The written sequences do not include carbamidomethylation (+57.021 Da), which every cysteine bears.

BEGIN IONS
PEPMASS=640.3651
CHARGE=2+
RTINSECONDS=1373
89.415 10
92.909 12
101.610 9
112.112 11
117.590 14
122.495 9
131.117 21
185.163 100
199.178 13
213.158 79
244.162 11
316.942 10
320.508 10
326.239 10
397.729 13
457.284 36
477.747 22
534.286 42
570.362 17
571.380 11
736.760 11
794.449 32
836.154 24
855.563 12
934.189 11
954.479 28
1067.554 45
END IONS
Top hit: VILCSHLGRPK (99%)
Elemental formula: C56H98N18O14S | Monoisotopic mass: 1278.7231 Da | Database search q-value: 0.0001 | Protein: Phosphoglycerate kinase (pgk, A0A0K2G913) | Location: 57-67 | Precursor neutral mass: 1278.716 Da | Stretches of unproven order: V1-I2, S5-H6, G8-R9, P10-K11
Peak labels: {"a2": 185.163, "b2": 213.158, "y9": 1067.554, "y9^2": 534.286, "y4": 457.284, "y7": 794.449, "y8": 954.479, "y8^2": 477.747, "y5": 570.362, "y7^2": 397.729, "y2": 244.162, "b3": 326.239}

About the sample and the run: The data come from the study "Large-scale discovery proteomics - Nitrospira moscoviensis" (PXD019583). The biological source of the sample is Nitrospira moscoviensis. Peptides were generated by digestion with trypsin. Acquisition instrument: Q Exactive.